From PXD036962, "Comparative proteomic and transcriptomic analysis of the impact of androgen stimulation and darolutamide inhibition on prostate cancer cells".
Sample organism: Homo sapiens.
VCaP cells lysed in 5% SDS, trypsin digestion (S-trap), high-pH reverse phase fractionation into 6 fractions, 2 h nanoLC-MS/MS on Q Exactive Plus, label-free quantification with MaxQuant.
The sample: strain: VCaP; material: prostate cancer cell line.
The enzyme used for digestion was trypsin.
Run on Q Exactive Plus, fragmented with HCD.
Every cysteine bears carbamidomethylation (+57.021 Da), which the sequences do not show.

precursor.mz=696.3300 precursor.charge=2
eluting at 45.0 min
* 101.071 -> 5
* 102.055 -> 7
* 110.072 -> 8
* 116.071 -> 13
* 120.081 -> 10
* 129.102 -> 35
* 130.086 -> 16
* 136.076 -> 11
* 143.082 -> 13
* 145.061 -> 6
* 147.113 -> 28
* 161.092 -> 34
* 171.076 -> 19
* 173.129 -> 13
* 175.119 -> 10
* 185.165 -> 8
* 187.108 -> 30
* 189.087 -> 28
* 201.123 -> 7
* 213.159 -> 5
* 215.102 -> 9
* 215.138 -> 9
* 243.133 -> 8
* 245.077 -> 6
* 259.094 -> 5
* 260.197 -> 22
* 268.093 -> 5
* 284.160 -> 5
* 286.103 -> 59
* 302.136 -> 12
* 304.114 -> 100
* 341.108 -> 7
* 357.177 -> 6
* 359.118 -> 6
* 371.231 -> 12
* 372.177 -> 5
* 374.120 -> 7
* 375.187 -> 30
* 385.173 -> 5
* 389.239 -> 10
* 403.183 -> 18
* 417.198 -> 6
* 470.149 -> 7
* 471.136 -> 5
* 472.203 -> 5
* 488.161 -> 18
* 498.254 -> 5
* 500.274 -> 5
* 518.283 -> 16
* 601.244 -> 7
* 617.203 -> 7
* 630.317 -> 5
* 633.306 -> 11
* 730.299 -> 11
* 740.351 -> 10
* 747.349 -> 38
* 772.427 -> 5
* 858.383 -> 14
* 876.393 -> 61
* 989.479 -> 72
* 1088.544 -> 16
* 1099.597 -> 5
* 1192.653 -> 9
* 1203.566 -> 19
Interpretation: TSDVLENDEEIK (99%)
Mass error: -0.7 ppm; Matched intensity: 82%; Cleavages seen: 10 of 11; Source protein: Myelin transcription factor 1 (MYT1, Q01538); Protein's organism: Homo sapiens; Residues the ladder does not order: T1-S2
Identified fragments:
| m/z | ion |
|---|---|
| 102.055 | immonium E |
| 129.102 | y1-H2O |
| 130.086 | y1-NH3 |
| 147.113 | y1 |
| 161.092 | a2 |
| 171.076 | b2-H2O |
| 185.165 | int VL-CO |
| 187.108 | int DV-CO |
| 189.087 | b2 |
| 213.159 | int VL |
| 215.102 | int DV |
| 215.138 | int LE-CO |
| 243.133 | int LE |
| 245.077 | int DE |
| 259.094 | int EE |
| 260.197 | y2 |
| 286.103 | b3-H2O |
| 302.136 | int SDV |
| 304.114 | b3 |
| 341.108 | int END-H2O |
| 357.177 | int LEN |
| 359.118 | int END |
| 371.231 | y3-H2O |
| 372.177 | int EEI |
| 374.120 | int DEE |
| 375.187 | a4 |
| 385.173 | b4-H2O |
| 389.239 | y3 |
| 403.183 | b4 |
| 472.203 | int LEND |
| 488.161 | int ENDE |
| 498.254 | b5-H2O |
| 500.274 | y4-H2O |
| 518.283 | y4 |
| 633.306 | y5 |
| 747.349 | y6 |
| 858.383 | y7-H2O |
| 876.393 | y7 |
| 989.479 | y8 |
| 1088.544 | y9 |
| 1203.566 | y10 |